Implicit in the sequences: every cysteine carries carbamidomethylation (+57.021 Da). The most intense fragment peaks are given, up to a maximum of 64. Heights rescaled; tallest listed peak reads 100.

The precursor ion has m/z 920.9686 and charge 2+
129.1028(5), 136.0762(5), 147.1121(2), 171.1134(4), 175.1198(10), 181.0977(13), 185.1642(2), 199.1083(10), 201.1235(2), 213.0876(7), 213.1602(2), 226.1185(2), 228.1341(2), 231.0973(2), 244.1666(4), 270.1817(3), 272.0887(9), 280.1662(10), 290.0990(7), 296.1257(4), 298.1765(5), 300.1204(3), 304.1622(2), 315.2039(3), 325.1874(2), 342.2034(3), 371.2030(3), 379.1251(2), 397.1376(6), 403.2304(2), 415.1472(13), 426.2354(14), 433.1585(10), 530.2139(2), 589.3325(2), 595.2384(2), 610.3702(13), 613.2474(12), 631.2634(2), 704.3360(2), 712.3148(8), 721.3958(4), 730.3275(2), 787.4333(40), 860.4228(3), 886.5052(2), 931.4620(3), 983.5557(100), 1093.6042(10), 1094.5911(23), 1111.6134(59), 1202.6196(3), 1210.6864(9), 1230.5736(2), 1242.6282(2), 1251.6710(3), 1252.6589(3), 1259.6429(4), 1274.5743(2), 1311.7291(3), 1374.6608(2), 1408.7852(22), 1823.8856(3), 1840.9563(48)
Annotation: 175.1198 (y(1)), 304.1622 (y(2)), 403.2304 (y(3)), 589.3325 (y(5)), 787.4333 (y(7)), 886.5052 (y(8)), 983.5557 (y(9)), 1111.6134 (y(10)), 1210.6864 (y(11)), 1311.7291 (y(12)), 1408.7852 (y(13)), 231.0973 (b(2)), 433.1585 (b(4)), 530.2139 (b(5)), 631.2634 (b(6)), 730.3275 (b(7)), 1093.6042 (y(10)-H2O), 1094.5911 (y(10)-NH3), 213.0876 (b(2)-H2O), 300.1204 (b(3)-H2O), 415.1472 (b(4)-H2O), 613.2474 (b(6)-H2O), 712.3148 (b(7)-H2O), 171.1134 (int(PT-CO)), 181.0977 (int(PT-H2O)), 199.1083 (int(PT)), 201.1235 (int(TV)), 226.1185 (int(QP)), 228.1341 (int(VQ)), 272.0887 (int(SSD-H2O)), 280.1662 (int(PTV-H2O)), 290.0990 (int(SSD)), 298.1765 (int(PTV)), 325.1874 (int(VQP)), 426.2354 (int(PTVQ))
Match: (ac)-TSSDPTVQPVPTSVVER
Probability: 0.99
Mods: acetylation on the N-terminus
Intensity explained: 75%
Cleavages seen: 12 of 16
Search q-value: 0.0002
Protein match: 2-amino-4-hydroxy-6-hydroxymethyldihydropteridine diphosphokinase (folK, A0ABY3Z321)
Residues: 2-18
Observed mass: 1839.923 Da
Stretches of unproven order: T1-S2, S3-D4, P11-T12, S13-V14

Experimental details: Material from Streptomyces rimosus subsp. rimosus was analysed. The sample: material: cells. Proteolytic enzyme: trypsin. Instrument used: Q Exactive HF. Fragment peaks have been charge-reduced to 1+ wherever their charge could be determined.